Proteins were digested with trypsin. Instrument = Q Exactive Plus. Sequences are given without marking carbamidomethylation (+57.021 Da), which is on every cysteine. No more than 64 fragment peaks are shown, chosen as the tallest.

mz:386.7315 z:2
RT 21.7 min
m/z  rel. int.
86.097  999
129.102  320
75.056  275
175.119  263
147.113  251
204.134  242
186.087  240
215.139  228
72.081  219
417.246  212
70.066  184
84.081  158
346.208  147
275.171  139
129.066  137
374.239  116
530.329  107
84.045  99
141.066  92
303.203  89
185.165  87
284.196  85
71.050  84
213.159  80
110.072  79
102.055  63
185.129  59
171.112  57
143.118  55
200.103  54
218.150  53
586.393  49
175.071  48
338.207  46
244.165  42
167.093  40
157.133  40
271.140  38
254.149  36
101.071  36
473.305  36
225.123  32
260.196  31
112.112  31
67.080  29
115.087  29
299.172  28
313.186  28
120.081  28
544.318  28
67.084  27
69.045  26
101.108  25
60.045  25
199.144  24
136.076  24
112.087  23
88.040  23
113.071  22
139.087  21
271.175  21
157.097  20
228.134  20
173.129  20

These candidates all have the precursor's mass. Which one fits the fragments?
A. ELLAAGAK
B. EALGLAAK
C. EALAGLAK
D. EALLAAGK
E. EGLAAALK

A (ELLAAGAK).

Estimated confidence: 0.99
Fragment assignments: 84.045 [E-H2O immonium], 84.081 [K-NH3 immonium], 86.097 [L/I immonium], 101.108 [K immonium], 102.055 [a1], 129.102 [y1-H2O], 147.113 [y1], 200.103 [internal AAG], 215.139 [a2], 218.150 [y2], 225.123 [b2-H2O], 271.140 [internal AAGA], 275.171 [y3], 313.186 [internal LAAG], 338.207 [b3-H2O], 346.208 [y4], 417.246 [y5], 530.329 [y6]
Likely interfering peptide: GQLVAVGK, charge 2, m/z 386.24; its peaks: 186.087 [b2], 204.134 [y2], 299.172 [b3], 303.203 [y3], 374.239 [y4], 473.305 [y5], 586.393 [y6]